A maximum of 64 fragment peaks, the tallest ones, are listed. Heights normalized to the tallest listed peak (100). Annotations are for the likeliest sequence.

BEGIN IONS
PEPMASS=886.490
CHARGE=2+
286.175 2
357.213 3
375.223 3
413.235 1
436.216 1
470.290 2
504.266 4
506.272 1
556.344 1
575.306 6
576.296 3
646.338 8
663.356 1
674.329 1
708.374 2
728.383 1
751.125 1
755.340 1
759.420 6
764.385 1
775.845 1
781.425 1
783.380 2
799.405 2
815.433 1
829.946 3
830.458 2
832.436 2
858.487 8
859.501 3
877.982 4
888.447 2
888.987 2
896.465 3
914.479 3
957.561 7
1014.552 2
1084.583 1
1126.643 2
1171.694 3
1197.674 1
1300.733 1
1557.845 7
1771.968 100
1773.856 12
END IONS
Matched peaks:
- 375.223: y3+ +EVK
- 504.266: y4+ +E
- 575.306: y5+ +A
- 646.338: y6+ +A
- 759.420: y7+ +L
- 858.487: y8+ +V
- 957.561: y9+ +V
- 1171.694: y10+ +K(hib)
- 1300.733: y11+ +E
- 708.374: y12++ +D
- 1557.845: y14+ +AA
- 829.946: y15++ +T
- 286.175: b3+ +LTA
- 357.213: b4+ +A
- 914.479: b8+
- 1126.643: b10+ +VL
- 1197.674: b11+ +A
- 896.465: b8-H2O+
- 877.982: precursor-NH3++
- 1771.968: precursor+
Match: LTAADEK(hib)VVLAAEEVK
Match confidence: 90%
Formula: C78H134N18O28
Intensity explained: 78%
Bonds covered: 13 of 15
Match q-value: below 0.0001
Protein match: Transport and Golgi organization protein 1 homolog (Mia3, Q8BI84)
Species: Mus musculus
Neutral mass: 1770.965 Da

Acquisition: The material is from Mus musculus. Recorded for this sample: material: kidney. Proteins were digested with trypsin. The measurements were made on timsTOF Pro. Fragments with a clear isotope pattern were recalculated as singly charged ions.